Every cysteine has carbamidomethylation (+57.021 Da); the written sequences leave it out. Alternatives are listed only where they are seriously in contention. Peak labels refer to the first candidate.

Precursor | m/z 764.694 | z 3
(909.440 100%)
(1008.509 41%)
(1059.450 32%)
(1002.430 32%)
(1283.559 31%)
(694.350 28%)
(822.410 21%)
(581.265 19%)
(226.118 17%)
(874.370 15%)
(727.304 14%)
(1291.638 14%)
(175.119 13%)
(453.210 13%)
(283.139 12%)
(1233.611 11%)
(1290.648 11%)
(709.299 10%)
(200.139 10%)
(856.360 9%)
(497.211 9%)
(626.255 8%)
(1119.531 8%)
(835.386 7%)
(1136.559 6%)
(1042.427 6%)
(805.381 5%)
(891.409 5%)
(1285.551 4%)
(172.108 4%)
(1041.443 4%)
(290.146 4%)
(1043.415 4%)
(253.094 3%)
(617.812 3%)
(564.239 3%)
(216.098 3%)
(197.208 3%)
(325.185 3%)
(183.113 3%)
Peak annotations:
175.119: y1
216.098: int. SQ
226.118: int. PQ
253.094: int. HD
283.139: int. QGP
290.146: y2
325.185: int. PQV
453.210: y3
497.211: b4
564.239: y4-NH3
581.265: y4
626.255: b5
694.350: y5
709.299: b6-H2O
727.304: b6
805.381: y6-NH3
822.410: y6
856.360: b7-H2O
874.370: b7
909.440: y7
1002.430: b8
1008.509: y8
1041.443: b9-H2O
1042.427: b9-NH3
1059.450: b9
1119.531: y9-NH3
1136.559: y9
1233.611: y10
1290.648: y11
Candidate: PFHDETFQGPQVSQLQYDR
Estimated probability: 98%
Modifications: none; Calculated mass: 2291.0607 Da; Bonds covered: 15 of 18; Protein's organism: Sordaria macrospora; Measured neutral mass: 2291.060 Da; Specificity: one end was not made by the enzyme

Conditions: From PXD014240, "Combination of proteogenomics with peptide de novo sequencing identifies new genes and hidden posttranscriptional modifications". Sample organism: Sordaria macrospora. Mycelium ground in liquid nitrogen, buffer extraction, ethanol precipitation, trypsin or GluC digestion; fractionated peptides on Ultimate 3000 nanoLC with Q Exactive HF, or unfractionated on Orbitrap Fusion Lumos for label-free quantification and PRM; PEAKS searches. The sample: strain: R19027 (wild type); genotype: wild type; genome: PRJNA391581; material: mycelium; time: 7 days; medium: BMM liquid medium; method: trypsin digestion, pH 8. Proteolytic enzyme: trypsin.